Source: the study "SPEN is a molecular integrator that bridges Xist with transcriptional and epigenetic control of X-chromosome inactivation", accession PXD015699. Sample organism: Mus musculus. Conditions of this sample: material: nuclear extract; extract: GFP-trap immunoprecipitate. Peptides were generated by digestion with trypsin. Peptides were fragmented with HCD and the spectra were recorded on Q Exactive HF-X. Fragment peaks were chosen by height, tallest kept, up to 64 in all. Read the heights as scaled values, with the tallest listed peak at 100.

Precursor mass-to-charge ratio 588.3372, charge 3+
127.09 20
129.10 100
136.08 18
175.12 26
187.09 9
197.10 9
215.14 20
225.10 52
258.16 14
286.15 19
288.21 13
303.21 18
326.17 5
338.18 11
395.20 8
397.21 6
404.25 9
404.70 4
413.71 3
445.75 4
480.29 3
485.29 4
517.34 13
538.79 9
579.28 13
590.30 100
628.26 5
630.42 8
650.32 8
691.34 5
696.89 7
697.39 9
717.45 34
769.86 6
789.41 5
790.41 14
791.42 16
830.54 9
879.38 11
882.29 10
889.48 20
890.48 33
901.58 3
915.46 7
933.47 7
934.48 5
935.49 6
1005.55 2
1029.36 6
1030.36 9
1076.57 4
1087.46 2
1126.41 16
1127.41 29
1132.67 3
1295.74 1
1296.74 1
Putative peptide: ELKPYGSSAISILKEK (confidence 99%)
Modified residues: none; Elemental formula: C80H135N19O25; Share of listed intensity explained: 31%; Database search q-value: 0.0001; Protein match: Ankyrin repeat domain-containing protein 11 (Ankrd11, E9Q4F7); Species: Mus musculus; Order not shown by the fragments: E1-K3, G6-S8, K14-K16
Assigned peaks:
129.10 → y(1)-H2O
136.08 → imm Y
215.14 → a(2)
404.25 → y(3)
517.34 → y(4)
630.42 → y(5)
696.89 → y(13)++
697.39 → y(13)++ isotope
717.45 → y(6)
830.54 → y(7)
901.58 → y(8)
915.46 → b(9)-H2O
933.47 → b(9)
1132.67 → y(11)
1295.74 → y(12)
1296.74 → y(12) isotope